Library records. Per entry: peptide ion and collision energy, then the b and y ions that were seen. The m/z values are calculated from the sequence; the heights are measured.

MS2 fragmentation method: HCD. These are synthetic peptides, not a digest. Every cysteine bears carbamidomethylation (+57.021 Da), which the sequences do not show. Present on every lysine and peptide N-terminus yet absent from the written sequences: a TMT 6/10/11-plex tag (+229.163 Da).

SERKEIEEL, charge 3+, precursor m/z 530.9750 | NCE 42
132.10 | 100 = y1
301.68 | 36 = b3^2
317.20 | 29 = b1
446.24 | 71 = b2
480.31 | 64 = b4^2
544.83 | 29 = b5^2
573.34 | 43 = y7^2
602.35 | 36 = b3
637.86 | 50 = y8^2
665.89 | 14 = b7^2
730.41 | 14 = b8^2

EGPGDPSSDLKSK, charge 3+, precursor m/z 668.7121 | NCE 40
359.21 | 34 = b1
376.28 | 11 = y1
410.79 | 4 = y3^2
416.23 | 17 = b2
463.31 | 21 = y2
467.33 | 45 = y4^2
513.29 | 1 = b3
524.84 | 4 = y5^2
568.36 | 4 = y6^2
570.31 | 6 = b4
611.87 | 4 = y7^2
660.40 | 74 = y8^2
685.34 | 100 = b5
717.91 | 2 = y9^2
746.42 | 2 = y10^2
771.41 | 3 = b11^2
794.95 | 5 = y11^2
820.57 | 5 = y3
823.46 | 8 = y12^2
869.42 | 2 = b7
933.65 | 4 = y4
1048.68 | 2 = y5
1071.48 | 10 = b9
1135.71 | 3 = y6
1184.56 | 2 = b10
1222.74 | 2 = y7
1319.79 | 6 = y8
1434.82 | 1 = y9

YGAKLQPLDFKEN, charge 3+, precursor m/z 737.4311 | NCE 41
133.06 | 4 = y1
393.23 | 26 = b1
439.78 | 50 = b4^2
450.26 | 17 = b2
496.32 | 44 = b5^2
521.29 | 23 = b3
560.35 | 100 = b6^2
608.88 | 5 = b7^2
619.36 | 17 = y3
665.42 | 8 = b8^2
722.93 | 42 = b9^2
766.43 | 37 = y4
796.47 | 4 = b10^2
878.55 | 13 = b4
881.02 | 2 = y11^2
881.46 | 15 = y5
991.63 | 9 = b5
994.54 | 5 = y6
1091.59 | 28 = y7
1119.69 | 14 = b6
1219.65 | 2 = y8
1444.86 | 3 = b9

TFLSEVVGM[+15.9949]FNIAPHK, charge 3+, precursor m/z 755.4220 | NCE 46
257.17 | 28 = y2^2
305.70 | 9 = y3^2
331.22 | 18 = b1
376.28 | 84 = y1
478.29 | 25 = b2
513.33 | 42 = y2
591.37 | 28 = b3
610.39 | 49 = y3
678.40 | 25 = b4
681.42 | 9 = y4
794.51 | 2 = y5
807.45 | 100 = b5
906.51 | 47 = b6
1005.58 | 13 = b7
1062.60 | 14 = b8

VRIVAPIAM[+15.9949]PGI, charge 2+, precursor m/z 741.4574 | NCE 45
132.10 | 2 = y1
189.12 | 8 = y2
286.18 | 64 = y3
329.24 | 8 = b1
433.29 | 100 = b6^2
485.34 | 15 = b2
489.84 | 55 = b7^2
525.36 | 41 = b8^2
598.42 | 6 = b3
598.87 | 2 = b9^2
697.49 | 11 = b4
768.53 | 21 = b5
865.58 | 6 = b6
978.67 | 16 = b7
1049.70 | 27 = b8

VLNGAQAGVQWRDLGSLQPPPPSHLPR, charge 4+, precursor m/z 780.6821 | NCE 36
175.12 | 5 = y1
272.17 | 6 = y2
329.24 | 10 = b1
353.70 | 9 = y6^2
385.26 | 2 = y3
402.23 | 43 = y7^2
442.32 | 6 = b2
450.76 | 45 = y8^2
499.28 | 59 = y9^2
522.31 | 2 = y4
556.37 | 5 = b3
609.35 | 7 = y5
613.39 | 15 = b4
684.42 | 16 = b5
706.40 | 24 = y6
748.42 | 5 = y14^2
755.43 | 5 = b12^2
803.45 | 60 = y7
812.48 | 11 = b6
812.94 | 17 = b13^2
869.48 | 9 = b14^2
883.52 | 9 = b7
883.99 | 2 = y16^2
897.99 | 15 = b15^2
900.51 | 65 = y8
940.54 | 12 = b8
941.51 | 62 = b16^2
977.03 | 2 = y17^2
982.54 | 2 = b26^3
997.56 | 100 = y9
998.05 | 44 = b17^2
1039.61 | 8 = b9
1041.06 | 2 = y18^2
1062.08 | 76 = b18^2
1090.59 | 2 = y19^2
1110.61 | 2 = b19^2
1119.10 | 2 = y20^2
1125.62 | 2 = y10
1154.62 | 2 = y21^2
1167.67 | 4 = b10

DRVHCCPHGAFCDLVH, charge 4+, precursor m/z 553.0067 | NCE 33
156.08 | 78 = y1
251.15 | 1 = b2^2
255.15 | 8 = y2
345.20 | 1 = b1
353.17 | 2 = b6^3
368.23 | 2 = y3
369.22 | 2 = b4^2
395.68 | 1 = y6^2
431.20 | 11 = y7^2
449.23 | 1 = b5^2
450.21 | 24 = b9^3
473.89 | 19 = b10^3
483.26 | 3 = y4
522.91 | 10 = b11^3
529.25 | 16 = b6^2
576.26 | 5 = b12^3
577.77 | 3 = b7^2
614.60 | 100 = b13^3
643.29 | 10 = y5
646.30 | 12 = b8^2
652.29 | 4 = b14^3
674.81 | 5 = b9^2
710.33 | 7 = b10^2
737.43 | 1 = b4
783.87 | 4 = b11^2
790.36 | 3 = y6
861.39 | 1 = y7
918.41 | 4 = y8
921.40 | 17 = b13^2
977.94 | 3 = b14^2

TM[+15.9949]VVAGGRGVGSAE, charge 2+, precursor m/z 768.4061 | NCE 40
148.06 | 25 = y1
219.10 | 33 = y2
306.13 | 7 = y3
331.22 | 100 = b1
363.15 | 10 = y4
462.22 | 5 = y5
478.25 | 19 = b2
509.29 | 7 = b8^2
519.24 | 8 = y6
529.78 | 6 = y12^2
537.80 | 2 = b9^2
577.32 | 15 = b3
675.34 | 7 = y7
676.39 | 17 = b4
694.88 | 2 = b13^2
732.36 | 10 = y8
747.43 | 12 = b5
789.38 | 26 = y9
804.45 | 6 = b6
860.42 | 42 = y10
959.49 | 37 = y11
1058.56 | 27 = y12

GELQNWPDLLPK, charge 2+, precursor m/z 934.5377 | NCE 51
287.19 | 29 = b1
376.28 | 22 = y1
416.23 | 100 = b2
473.33 | 42 = y2
529.32 | 33 = b3
586.41 | 1 = y3
657.38 | 29 = b4
771.42 | 17 = b5

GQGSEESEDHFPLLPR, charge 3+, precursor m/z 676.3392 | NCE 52
175.12 | 100 = y1
193.13 | 5 = y3^2
272.17 | 73 = y2
287.19 | 47 = b1
385.26 | 17 = y3
415.25 | 53 = b2
472.27 | 45 = b3
498.34 | 15 = y4
559.30 | 50 = b4
595.39 | 70 = y5
670.34 | 6 = y11^2
688.35 | 56 = b5
742.46 | 12 = y6
817.39 | 26 = b6
879.52 | 6 = y7
904.42 | 12 = b7
1033.46 | 6 = b8
1148.49 | 15 = b9